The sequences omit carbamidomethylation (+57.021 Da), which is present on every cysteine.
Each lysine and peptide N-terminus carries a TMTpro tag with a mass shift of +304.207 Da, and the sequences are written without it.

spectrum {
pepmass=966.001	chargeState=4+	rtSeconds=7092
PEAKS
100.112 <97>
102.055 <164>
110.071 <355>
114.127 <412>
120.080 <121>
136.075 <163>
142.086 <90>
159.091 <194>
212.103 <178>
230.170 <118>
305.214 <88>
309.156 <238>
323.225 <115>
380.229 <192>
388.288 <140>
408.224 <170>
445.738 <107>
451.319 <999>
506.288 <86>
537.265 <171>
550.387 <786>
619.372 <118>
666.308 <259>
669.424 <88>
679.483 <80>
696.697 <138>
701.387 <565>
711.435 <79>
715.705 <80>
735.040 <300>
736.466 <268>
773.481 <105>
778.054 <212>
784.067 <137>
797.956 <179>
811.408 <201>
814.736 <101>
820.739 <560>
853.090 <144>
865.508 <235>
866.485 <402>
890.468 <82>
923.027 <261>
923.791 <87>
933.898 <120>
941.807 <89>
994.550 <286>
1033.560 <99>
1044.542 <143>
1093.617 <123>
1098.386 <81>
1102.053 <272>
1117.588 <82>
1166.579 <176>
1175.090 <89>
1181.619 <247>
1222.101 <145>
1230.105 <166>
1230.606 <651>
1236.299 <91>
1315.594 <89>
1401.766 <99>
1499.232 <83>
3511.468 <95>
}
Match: SNILWDKEHIY[+79.9663]DEQPPNVEEWVK (confidence 99%)
PTMs: phosphorylation on Y11
Share of listed intensity explained: 73%
Cleavages seen: 17 of 22
Source protein: Occludin (OCLN, Q16625)
Neutral mass: 3859.975 Da
What each peak is: 102.055 -> immonium E; 110.071 -> immonium H; 136.075 -> immonium Y; 159.091 -> immonium W; 212.103 -> PN internal; 305.214 -> intact tag; 309.156 -> PPN internal; 408.224 -> PPNV internal; 451.319 -> y1; 506.288 -> b2; 537.265 -> PPNVE internal; 550.387 -> y2; 619.372 -> b3; 666.308 -> PPNVEE internal; 696.697 -> b11+++; 701.387 -> y9++; 735.040 -> b12+++; 736.466 -> y3; 778.054 -> b13+++; 797.956 -> b8++; 811.408 -> y20++++; 820.739 -> b14+++; 853.090 -> b15+++; 865.508 -> y4; 866.485 -> b9++; 923.027 -> b10++; 994.550 -> y5; 1033.560 -> b6; 1044.542 -> b11++; 1093.617 -> y6; 1102.053 -> b12++; 1166.579 -> b13++; 1222.101 -> b14-NH3++; 1230.606 -> b14++; 1401.766 -> y9

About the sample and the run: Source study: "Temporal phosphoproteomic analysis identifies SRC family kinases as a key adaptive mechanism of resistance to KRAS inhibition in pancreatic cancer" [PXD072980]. The sample under study is from Homo sapiens. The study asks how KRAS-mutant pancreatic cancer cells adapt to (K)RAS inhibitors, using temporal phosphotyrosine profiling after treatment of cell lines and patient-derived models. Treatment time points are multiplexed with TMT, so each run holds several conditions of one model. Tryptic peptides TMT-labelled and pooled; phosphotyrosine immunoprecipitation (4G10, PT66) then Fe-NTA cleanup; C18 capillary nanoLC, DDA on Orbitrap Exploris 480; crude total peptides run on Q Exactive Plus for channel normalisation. Proteolytic enzyme: trypsin. Precursors were fragmented using HCD; instrument: Orbitrap Exploris 480.